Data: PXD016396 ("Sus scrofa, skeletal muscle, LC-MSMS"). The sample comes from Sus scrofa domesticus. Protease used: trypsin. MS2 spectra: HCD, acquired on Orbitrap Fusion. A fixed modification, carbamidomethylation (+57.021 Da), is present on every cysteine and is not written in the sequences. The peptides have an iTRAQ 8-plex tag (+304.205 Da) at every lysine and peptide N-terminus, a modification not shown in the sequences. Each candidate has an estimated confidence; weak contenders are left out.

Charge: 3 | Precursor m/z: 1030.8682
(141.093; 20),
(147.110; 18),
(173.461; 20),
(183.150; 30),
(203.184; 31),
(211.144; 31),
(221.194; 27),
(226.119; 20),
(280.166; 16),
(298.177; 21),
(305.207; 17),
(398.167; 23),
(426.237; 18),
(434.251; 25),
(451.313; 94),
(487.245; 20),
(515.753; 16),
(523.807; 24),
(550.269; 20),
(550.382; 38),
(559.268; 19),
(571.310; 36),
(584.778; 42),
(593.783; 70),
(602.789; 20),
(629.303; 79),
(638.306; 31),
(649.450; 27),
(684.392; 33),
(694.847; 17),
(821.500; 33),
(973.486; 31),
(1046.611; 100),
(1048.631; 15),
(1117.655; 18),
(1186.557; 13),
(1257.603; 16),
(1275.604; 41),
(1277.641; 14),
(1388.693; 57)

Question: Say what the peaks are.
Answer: y7 at 1046.611, y1 at 451.313, b10-H2O++ at 629.303, b9-H2O++ at 593.783, b11 at 1388.693, b10 at 1275.604, y2 at 550.382, b2 at 571.310, b3 at 684.392, y5 at 821.500, b10++ at 638.306, int LP at 211.144, b6 at 973.486, int LP-CO at 183.150, y3 at 649.450, b1 at 434.251, y7++ at 523.807, int PQGD at 398.167, b6++ at 487.245, b9++ at 602.789, int PQ at 226.119, b8-H2O++ at 550.269, b8++ at 559.268, y8 at 1117.655, b11++ at 694.847, b7++ at 515.753, b10-H2O at 1257.603, b9-H2O at 1186.557

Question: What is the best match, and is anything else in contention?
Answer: EHLSSDGSSALPLSQCAPQGDVVK (confidence 0.99)